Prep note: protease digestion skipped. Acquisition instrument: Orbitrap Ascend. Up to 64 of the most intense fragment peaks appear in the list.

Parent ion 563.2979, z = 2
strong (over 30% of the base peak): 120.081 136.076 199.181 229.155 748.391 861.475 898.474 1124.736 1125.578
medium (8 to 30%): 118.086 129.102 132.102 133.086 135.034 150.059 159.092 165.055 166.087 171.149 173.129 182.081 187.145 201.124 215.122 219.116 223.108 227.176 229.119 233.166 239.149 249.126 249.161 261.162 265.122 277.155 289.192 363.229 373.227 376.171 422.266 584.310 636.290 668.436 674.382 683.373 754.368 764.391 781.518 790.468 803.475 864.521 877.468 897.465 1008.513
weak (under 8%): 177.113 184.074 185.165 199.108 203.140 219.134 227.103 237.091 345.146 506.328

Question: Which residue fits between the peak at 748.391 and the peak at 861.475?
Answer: A gap of 113.084 fits leucine or isoleucine (L/I), residue mass 113.084.

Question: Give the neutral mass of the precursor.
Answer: From (m/z − 1.00728) × 2 we get 1124.581 Da.

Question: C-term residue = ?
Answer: It is valine (V).

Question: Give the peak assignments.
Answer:
118.09 y1
265.12 y2
373.23 b3
748.39 b6
861.48 b7
1008.51 b8
201.12 y2-CH4SO
120.08 Imm-F

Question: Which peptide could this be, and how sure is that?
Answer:
1. KLMPMFIM[Oxidation]V, fairly confident, 90%
2. KLMPM[Oxidation]FIMV, doubtful, 5%
These differ only in where the modification sits.

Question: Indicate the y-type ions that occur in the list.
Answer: y1 and y2.